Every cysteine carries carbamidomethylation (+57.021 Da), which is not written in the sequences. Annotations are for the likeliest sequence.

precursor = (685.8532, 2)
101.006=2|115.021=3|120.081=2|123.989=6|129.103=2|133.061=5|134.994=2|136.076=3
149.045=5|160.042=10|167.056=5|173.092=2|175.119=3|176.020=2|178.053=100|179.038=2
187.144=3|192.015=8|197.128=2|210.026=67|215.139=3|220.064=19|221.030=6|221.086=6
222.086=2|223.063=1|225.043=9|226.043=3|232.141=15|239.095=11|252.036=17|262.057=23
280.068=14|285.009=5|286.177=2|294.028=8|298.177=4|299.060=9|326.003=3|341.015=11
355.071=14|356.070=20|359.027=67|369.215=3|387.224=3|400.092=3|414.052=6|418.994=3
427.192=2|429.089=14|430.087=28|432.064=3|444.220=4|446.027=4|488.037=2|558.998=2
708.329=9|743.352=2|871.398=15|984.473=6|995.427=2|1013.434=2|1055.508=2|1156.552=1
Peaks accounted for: y1 at 175.119, y2 at 232.141, y4 at 444.220, y6 at 708.329, y7 at 871.398, y8 at 984.473, y9 at 1055.508, y10 at 1156.552, b2 at 215.139, b4 at 387.224, y4-NH3 at 427.192, b2-H2O at 197.128, b3-H2O at 298.177, b4-H2O at 369.215, a2 at 187.144, Imm-Y at 136.076
Plausible peptides:
* LTTALYYTPN(+0.98)GR (fairly high)
PTMs: deamidation on N10 | Calculated mass: 1369.6878 Da | Mass error: +3.0 ppm | Cleavages seen: 8 of 11 | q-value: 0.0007 | Measured neutral mass: 1369.692 Da | Order not fixed by the main ion series: L1-T2, Y7-T8, P9-N10

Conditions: Digestion was done with trypsin. Mass spectrometer used: Orbitrap Fusion. Where isotope peaks gave a fragment's charge, it was converted to its singly charged m/z.